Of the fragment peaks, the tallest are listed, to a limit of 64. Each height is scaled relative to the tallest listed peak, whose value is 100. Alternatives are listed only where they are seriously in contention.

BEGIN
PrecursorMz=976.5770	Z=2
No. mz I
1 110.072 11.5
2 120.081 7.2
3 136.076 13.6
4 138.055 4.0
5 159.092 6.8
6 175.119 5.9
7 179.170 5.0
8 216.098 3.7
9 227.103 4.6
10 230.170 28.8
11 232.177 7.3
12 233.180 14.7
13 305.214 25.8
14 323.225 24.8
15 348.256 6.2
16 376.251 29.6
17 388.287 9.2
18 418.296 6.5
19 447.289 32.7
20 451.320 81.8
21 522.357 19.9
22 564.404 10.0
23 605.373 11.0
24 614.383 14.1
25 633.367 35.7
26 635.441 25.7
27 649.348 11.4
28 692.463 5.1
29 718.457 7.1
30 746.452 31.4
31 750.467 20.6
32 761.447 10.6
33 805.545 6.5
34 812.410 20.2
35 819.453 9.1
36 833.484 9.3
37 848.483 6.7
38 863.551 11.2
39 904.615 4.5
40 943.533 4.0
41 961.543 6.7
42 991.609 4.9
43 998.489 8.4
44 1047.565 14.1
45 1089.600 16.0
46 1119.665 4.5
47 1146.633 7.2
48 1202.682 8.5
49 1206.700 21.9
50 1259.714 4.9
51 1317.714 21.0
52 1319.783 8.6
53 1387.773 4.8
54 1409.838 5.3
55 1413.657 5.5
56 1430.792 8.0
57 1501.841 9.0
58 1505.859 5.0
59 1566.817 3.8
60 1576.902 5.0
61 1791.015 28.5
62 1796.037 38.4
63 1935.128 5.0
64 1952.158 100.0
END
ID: (tmtpro)-AAWISQQIDLAK(tmtpro)
Confidence: very strong
Share of listed intensity explained: 51%; Protein: Di-N-acetylchitobiase (CTBS, A0A9F5J0K1); Residues: 108-119; Species: Python bivittatus; Measured neutral mass: 1951.139 Da; Stretches of unproven order: none
Fragment ions:
159.092: immonium W
216.098: int. SQ
305.214: cleaved tag
348.256: a_1
376.251: b_1
447.289: b_2
451.320: y_1
522.357: y_2
605.373: a_3
633.367: b_3
635.441: y_3
718.457: a_4
746.452: b_4
750.467: y_4
833.484: b_5
863.551: y_5
943.533: b_6-H2O
961.543: b_6
991.609: y_6
1089.600: b_7
1119.665: y_7
1202.682: b_8
1206.700: y_8
1317.714: b_9
1319.783: y_9
1430.792: b_10
1501.841: b_11
1505.859: y_10
1576.902: y_11

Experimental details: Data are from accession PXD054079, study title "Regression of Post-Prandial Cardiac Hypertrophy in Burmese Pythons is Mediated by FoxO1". Sample source (organism): Python bivittatus. The study asks how post-prandial cardiac hypertrophy in Burmese pythons regresses during fasting after a meal. Python ventricular tissue from several feeding timepoints (2 pythons per timepoint, 2 preparations per ventricle) was profiled by TMT-based proteomics alongside transcriptomics, and FoxO1 function was tested in cultured cardiomyocytes treated with post-fed python plasma. Recorded for this sample: material: heart ventricle tissue; mixed: pooled feeding timepoints (TMT multiplex). Proteolysis: trypsin. Instrument used: Q Exactive HF-X. These are deconvoluted peaks, so an ion of higher charge, the precursor included, can appear at its 1+ m/z.